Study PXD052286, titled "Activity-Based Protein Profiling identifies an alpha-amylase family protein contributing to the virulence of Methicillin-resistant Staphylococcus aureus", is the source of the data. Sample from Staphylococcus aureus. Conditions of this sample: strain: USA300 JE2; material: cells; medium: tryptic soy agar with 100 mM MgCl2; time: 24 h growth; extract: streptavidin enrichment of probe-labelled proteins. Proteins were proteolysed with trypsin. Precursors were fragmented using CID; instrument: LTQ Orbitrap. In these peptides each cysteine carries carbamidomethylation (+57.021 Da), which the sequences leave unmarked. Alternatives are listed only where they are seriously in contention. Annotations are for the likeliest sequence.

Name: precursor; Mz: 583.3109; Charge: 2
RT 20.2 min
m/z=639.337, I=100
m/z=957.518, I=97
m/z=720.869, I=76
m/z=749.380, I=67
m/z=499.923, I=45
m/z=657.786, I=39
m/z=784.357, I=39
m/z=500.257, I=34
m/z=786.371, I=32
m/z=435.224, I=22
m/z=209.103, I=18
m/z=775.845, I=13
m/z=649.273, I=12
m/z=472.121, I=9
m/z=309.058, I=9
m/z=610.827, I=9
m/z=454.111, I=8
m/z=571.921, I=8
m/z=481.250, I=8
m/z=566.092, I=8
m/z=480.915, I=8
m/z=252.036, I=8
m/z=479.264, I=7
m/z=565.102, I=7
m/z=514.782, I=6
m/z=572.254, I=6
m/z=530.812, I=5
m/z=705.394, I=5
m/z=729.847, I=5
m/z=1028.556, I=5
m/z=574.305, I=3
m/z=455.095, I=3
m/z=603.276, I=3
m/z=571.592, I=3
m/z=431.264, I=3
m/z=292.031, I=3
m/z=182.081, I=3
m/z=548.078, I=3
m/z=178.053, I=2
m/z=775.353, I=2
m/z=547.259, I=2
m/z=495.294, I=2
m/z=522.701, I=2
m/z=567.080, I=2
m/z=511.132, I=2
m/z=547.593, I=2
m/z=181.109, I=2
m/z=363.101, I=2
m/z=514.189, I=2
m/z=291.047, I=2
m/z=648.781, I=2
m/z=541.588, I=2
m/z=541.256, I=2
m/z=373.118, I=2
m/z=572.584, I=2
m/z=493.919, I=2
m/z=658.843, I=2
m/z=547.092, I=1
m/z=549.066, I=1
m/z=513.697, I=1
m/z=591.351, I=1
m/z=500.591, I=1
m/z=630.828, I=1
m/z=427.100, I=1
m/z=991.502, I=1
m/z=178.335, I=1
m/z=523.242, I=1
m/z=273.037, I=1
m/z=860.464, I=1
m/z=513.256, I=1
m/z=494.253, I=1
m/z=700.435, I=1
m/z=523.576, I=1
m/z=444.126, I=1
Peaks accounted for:
y6 700.435
y7 860.464
y8 957.518
y8^2 479.264
y9 1028.556
y9^2 514.782
b2 209.103
b9 991.502
b7-H2O 775.353
a2 181.109
precursor-H2O^2 574.305
Interpretation: HAPCDVLVVR 99%
Mods: only the fixed ones
Chemical formula: C50H84N16O14S
Precursor error: -0.1 ppm
Intensity explained: 18%
Protein match: Putative universal stress protein SAV1710 (SAV1710, Q99TF3)
Protein positions: 134-143
Organism: Staphylococcus aureus
Precursor neutral mass: 1164.607 Da
Residues whose order the peaks leave open: D5-V9